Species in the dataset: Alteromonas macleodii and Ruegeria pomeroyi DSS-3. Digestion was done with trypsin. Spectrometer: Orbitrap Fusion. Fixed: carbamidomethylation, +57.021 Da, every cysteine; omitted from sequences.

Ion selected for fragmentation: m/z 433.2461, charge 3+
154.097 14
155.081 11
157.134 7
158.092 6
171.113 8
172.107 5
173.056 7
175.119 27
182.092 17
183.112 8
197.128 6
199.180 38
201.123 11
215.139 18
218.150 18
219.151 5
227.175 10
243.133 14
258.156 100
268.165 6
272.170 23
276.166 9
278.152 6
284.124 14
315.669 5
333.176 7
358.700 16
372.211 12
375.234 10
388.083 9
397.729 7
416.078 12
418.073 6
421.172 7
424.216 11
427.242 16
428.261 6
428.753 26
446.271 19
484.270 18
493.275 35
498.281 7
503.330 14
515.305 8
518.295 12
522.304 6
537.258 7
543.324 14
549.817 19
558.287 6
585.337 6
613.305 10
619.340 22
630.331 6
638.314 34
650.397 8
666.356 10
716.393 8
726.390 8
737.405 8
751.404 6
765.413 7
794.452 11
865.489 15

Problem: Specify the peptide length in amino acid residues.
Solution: The peptide has 11 residues.

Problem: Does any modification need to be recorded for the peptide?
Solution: No, none to report.

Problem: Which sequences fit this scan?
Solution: QAIEILDSRPR
Estimated probability: 99%
Next best: none in contention

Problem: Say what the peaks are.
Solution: y1-NH3 158.092 | a2 172.107 | y1 175.119 | b2-H2O 182.092 | IL-CO internal 199.180 | IE-CO internal 215.139 | IL internal 227.175 | IE internal 243.133 | y4 2+ 258.156 | y2 272.170 | y5 2+ 315.669 | y6 2+ 372.211 | b4-H2O 424.216 | precursor-H2O 3+ 427.242 | y7 2+ 428.753 | y8-H2O 2+ 484.270 | y8 2+ 493.275 | y4-NH3 498.281 | y4 515.305 | y9 2+ 549.817 | y10 2+ 585.337 | y5-NH3 613.305 | y5 630.331 | y6-NH3 726.390 | b7-H2O 765.413

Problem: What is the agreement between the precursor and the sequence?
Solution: The m/z calculates to 433.2456, so the error is +1.1 ppm.

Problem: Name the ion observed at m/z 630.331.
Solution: What appears at m/z 630.331 is y5, namely the last 5 residues (DSRPR), charge 1+.

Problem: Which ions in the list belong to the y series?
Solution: y1, y2, y4, y5, y6, y7, y8, y9 and y10.